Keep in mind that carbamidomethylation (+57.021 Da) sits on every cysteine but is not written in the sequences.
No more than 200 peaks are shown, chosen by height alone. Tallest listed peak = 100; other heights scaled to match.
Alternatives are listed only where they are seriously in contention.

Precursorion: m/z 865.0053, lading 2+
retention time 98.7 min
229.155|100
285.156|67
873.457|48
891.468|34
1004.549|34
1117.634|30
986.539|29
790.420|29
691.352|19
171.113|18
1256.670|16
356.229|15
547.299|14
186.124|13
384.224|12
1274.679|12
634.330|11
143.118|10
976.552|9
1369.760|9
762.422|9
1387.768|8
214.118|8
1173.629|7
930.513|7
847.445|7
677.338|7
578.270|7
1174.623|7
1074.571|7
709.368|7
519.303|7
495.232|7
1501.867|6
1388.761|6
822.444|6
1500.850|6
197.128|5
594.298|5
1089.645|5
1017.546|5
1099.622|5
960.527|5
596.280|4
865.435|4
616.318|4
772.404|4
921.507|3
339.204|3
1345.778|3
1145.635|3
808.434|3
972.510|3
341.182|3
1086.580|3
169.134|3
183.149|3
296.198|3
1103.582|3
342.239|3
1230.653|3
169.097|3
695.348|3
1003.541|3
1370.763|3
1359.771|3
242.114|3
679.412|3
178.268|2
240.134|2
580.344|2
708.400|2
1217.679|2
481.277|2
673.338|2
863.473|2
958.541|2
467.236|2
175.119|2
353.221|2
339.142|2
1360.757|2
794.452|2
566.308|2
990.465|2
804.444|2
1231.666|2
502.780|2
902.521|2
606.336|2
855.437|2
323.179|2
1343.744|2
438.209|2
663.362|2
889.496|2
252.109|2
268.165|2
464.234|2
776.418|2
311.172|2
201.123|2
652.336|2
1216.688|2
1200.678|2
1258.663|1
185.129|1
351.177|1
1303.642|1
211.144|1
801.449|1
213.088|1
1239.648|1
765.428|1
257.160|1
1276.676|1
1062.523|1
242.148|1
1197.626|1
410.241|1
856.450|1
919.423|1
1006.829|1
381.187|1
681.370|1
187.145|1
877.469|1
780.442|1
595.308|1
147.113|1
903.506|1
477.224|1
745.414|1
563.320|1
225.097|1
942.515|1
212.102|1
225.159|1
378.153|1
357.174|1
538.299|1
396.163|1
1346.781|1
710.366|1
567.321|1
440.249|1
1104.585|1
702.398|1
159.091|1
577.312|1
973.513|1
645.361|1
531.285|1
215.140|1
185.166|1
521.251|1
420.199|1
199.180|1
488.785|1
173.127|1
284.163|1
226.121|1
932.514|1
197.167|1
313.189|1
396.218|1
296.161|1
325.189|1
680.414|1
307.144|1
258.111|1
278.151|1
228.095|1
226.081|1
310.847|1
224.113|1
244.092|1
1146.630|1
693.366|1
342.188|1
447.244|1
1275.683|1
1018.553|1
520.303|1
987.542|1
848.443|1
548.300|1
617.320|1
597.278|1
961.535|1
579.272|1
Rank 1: AVNVPVVGGHSGVTIIPL
ID confidence: 99%
PTMs: none | Elemental formula: C79H133N21O22 | Error: +1.5 ppm | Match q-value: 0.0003 | Source protein: Malate dehydrogenase (g.17591, A0A1B6F1E5) | Measured neutral mass: 1727.996 Da | Termini: one end was not made by the enzyme | Order not fixed by the main ion series: A1-V2, G8-H10, P17-L18
Peak identities: a2 (143.12), b2 (171.11), y2-H2O (211.14), int VGG (214.12), y2 (229.16), int GGH (252.11), a3 (257.16), b3 (285.16), int VPV (296.20), int NVP (311.17), int VNV (313.19), int GGHS (339.14), y3 (342.24), int VGGH (351.18), int PVVG (353.22), a4 (356.23), int HSGV (381.19), b4 (384.22), int VNVP (410.24), b5 (481.28), int PVVGGH (547.30), int PVVGGH isotope (548.30), b6-NH3 (563.32), b6 (580.34), b7 (679.41), b7 isotope (680.41), a10 (902.52), b10 (930.51), b11 (1017.55), b11 isotope (1018.55), b12 (1074.57), a13 (1145.64), a13 isotope (1146.63), b13 (1173.63), b13 isotope (1174.62), b14-H2O (1256.67), b14 (1274.68), b14 isotope (1275.68), y14 (1345.78), y14 isotope (1346.78), a15 (1359.77), b15-H2O (1369.76), b15-H2O isotope (1370.76), b15 (1387.77), b15 isotope (1388.76), b16 (1500.85)

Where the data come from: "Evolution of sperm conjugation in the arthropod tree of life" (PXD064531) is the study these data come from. Sample details: organism: Cuerna striata; material: spermatostyles (pooled from several males); extract: SDS-PAGE gel slice, in-gel tryptic digest; fraction: gel slice 2. Proteins were cut into peptides with trypsin. Instrument: Orbitrap Fusion Lumos.